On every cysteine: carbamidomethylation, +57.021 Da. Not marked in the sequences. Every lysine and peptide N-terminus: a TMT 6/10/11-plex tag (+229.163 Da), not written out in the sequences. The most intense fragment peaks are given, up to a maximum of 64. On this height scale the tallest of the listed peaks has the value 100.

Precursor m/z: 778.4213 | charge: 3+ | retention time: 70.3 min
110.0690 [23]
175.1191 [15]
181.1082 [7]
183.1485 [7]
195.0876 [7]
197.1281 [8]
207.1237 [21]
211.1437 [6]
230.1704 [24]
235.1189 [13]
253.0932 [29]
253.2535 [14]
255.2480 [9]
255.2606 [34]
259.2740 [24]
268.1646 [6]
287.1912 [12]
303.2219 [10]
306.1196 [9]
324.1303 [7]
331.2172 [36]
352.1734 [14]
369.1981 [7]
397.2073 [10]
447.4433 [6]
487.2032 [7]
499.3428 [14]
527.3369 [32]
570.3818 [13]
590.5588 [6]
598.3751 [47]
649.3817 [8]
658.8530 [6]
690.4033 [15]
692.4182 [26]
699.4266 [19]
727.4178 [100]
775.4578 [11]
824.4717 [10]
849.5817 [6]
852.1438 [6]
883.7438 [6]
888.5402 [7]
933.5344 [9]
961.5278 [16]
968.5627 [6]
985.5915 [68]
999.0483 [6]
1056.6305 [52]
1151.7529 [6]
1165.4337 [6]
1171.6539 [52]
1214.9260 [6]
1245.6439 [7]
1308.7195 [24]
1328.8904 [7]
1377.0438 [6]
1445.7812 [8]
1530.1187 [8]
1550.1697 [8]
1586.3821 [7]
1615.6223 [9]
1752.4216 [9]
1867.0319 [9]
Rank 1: TPVAEPHHDAPLM[+15.9949]PIIGHR
Assignment confidence: 80%
Close rivals: TPVAEPHHDAP[+15.9949]LMPIIGHR (prob. 15%)
Same sequence; the site is what is uncertain.
Taxon: Mytilus galloprovincialis
Neutral mass: 2332.242 Da
Fragment matches (top candidate):
110.0690 [23] <imm. H>
175.1191 [15] <y1>
181.1082 [7] <unknown>
183.1485 [7] <unknown>
195.0876 [7] <unknown>
197.1281 [8] <unknown>
207.1237 [21] <unknown>
211.1437 [6] <unknown>
230.1704 [24] <whole tag>
235.1189 [13] <unknown>
253.0932 [29] <unknown>
253.2535 [14] <unknown>
255.2480 [9] <unknown>
255.2606 [34] <unknown>
259.2740 [24] <unknown>
268.1646 [6] <int. PVA>
287.1912 [12] <unknown>
303.2219 [10] <a1>
306.1196 [9] <unknown>
324.1303 [7] <int. HDA>
331.2172 [36] <b1>
352.1734 [14] <y3-NH3>
369.1981 [7] <y3>
397.2073 [10] <int. PVAE>
447.4433 [6] <unknown>
487.2032 [7] <int. PHHD>
499.3428 [14] <a3>
527.3369 [32] <b3>
570.3818 [13] <a4>
590.5588 [6] <unknown>
598.3751 [47] <b4>
649.3817 [8] <unknown>
658.8530 [6] <unknown>
690.4033 [15] <unknown>
692.4182 [26] <y6>
699.4266 [19] <a5>
727.4178 [100] <b5>
775.4578 [11] <y7-CH4SO>
824.4717 [10] <b6>
849.5817 [6] <unknown>
852.1438 [6] <unknown>
883.7438 [6] <unknown>
888.5402 [7] <y8-CH4SO>
933.5344 [9] <a7>
961.5278 [16] <b7>
968.5627 [6] <unknown>
985.5915 [68] <y9-CH4SO>
999.0483 [6] <unknown>
1056.6305 [52] <y10-CH4SO>
1151.7529 [6] <unknown>
1165.4337 [6] <unknown>
1171.6539 [52] <y11-CH4SO>
1214.9260 [6] <unknown>
1245.6439 [7] <unknown>
1308.7195 [24] <y12-CH4SO>
1328.8904 [7] <unknown>
1377.0438 [6] <unknown>
1445.7812 [8] <y13-CH4SO>
1530.1187 [8] <unknown>
1550.1697 [8] <unknown>
1586.3821 [7] <unknown>
1615.6223 [9] <unknown>
1752.4216 [9] <unknown>
1867.0319 [9] <unknown>

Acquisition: The sample is from Mytilus galloprovincialis. For digestion, trypsin was used. The experiment used LTQ Orbitrap Elite as its mass spectrometer.